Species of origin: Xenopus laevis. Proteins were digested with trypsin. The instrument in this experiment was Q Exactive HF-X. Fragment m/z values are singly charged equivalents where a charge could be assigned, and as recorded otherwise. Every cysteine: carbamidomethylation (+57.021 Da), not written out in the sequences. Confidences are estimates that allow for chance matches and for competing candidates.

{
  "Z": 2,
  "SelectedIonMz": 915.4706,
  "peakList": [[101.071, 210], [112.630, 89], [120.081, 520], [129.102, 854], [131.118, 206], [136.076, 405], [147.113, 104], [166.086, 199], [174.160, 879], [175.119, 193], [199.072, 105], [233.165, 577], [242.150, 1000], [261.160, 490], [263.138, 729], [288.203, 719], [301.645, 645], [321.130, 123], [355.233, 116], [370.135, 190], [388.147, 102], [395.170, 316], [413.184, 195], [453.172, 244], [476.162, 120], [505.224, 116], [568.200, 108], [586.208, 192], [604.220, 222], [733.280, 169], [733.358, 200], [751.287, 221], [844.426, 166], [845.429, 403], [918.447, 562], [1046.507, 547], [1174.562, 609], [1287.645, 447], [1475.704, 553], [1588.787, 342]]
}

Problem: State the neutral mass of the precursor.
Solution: Applying (m/z − 1.00728) × 2 yields 1828.927 Da.

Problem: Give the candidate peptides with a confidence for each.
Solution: LQIGMLQQGQCGLDLR
Assignment confidence: almost certain, 99%
Other possibilities: none in contention

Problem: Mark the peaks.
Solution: {"imm. Q": 101.071, "y1": 175.119, "b2": 242.150, "y2": 288.203, "b3": 355.233, "y6": 733.358, "y8": 918.447, "y9": 1046.507, "y10": 1174.562, "y11": 1287.645, "y13": 1475.704, "y14": 1588.787}

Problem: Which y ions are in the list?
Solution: y1, y2, y6, y8, y9, y10, y11, y13 and y14.

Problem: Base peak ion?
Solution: That peak, m/z 242.150, is b2: the first 2 residues (LQ), charge 1+.